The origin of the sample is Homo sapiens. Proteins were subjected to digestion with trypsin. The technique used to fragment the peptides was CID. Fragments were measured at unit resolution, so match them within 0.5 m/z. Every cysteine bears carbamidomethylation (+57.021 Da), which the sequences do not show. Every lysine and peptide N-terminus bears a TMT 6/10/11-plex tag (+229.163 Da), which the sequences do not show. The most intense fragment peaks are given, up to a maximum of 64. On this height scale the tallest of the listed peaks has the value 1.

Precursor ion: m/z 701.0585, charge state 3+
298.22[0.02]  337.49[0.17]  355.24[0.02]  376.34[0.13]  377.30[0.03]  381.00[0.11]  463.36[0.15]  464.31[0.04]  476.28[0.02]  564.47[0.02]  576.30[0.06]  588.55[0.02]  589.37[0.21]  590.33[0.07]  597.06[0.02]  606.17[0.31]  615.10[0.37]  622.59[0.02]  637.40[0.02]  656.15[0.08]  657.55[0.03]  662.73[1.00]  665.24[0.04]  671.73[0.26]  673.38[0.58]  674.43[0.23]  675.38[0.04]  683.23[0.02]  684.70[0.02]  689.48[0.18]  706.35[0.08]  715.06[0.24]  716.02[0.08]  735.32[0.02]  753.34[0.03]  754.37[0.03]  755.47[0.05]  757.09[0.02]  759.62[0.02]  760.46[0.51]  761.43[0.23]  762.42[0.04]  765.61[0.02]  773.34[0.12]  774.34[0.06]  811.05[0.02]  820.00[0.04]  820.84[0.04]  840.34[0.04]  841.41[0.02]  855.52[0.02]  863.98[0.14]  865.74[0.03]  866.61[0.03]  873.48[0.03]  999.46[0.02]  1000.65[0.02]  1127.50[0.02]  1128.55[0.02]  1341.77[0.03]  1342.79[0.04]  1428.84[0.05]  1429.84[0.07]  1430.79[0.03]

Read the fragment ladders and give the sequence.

The precursor at m/z 701.0585 with charge 3+ has a neutral mass of 2100.154 Da.

In the y series, reading runs from the C-terminus and begins at water plus a proton (19.018):
y1 376.34: +357.32 = K(+229.16)
y2 463.36: +87.02 = S
y3 576.30: +112.94 = L/I
y4 673.38: +97.08 = P
y5 760.46: +87.08 = S
y6 873.48: +113.02 = L/I
From the last y ion to the intact peptide (MH+): 1227.68 = residues not identified by this step

Here is the b series, read from the N-terminus and starting from a proton (1.007):
b2 476.28: +475.27 = a gap that could be D + M, or F + V, or M(+15.99) + V, after taking off the terminal +229.16
b3 589.37: +113.09 = L/I
b5 773.34: +183.97 = a gap that could be A + L/I, or P + S
b7 999.46: +226.12 = a gap that could be E + P, or L/I + L/I
b8 1127.50: +128.04 = Q
b10 1341.77: +214.27 = a gap that could be D + V, or L/I + T
b11 1428.84: +87.07 = S

Joining the ladders at b 1127.50 and y 873.48: 101.19 = T

These steps get as far as (475.27 Da)L(183.97 Da)(226.12 Da)QTLSPLSK, leaving the gaps open. Mass does not tell L from I, so L stands for either.

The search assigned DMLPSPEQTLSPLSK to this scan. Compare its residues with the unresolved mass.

The gap of 475.27 is (tmt)-DM, calculated 475.230.
The gap of 183.97 is PS, calculated 184.085.
The gap of 226.12 is PE, calculated 226.095.
The whole peptide comes to 2100.154 Da, against 2100.154 measured.

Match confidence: 99%
Peak assignments:
y1 376.34
y2 463.36
y3 576.30
y4 673.38
y4^2+ 337.49
y5 760.46
y5^2+ 381.00
y6 873.48
y12^2+ 757.09
b2 476.28
b3 589.37
b5 773.34
b7 999.46
b8 1127.50
b8^2+ 564.47
b9^2+ 615.10
b10 1341.77
b10^2+ 671.73
b11 1428.84
b11^2+ 715.06
b13^2+ 820.00
y6-H2O 855.52
b5-H2O 755.47
b9-H2O^2+ 606.17
b10-H2O^2+ 662.73
b11-H2O^2+ or b11-NH3^2+ 706.35
y1 M+1 377.30
y2 M+1 464.31
b3 M+1 590.33
y4 M+1 674.43
y5 M+1 761.43
b5 M+1 774.34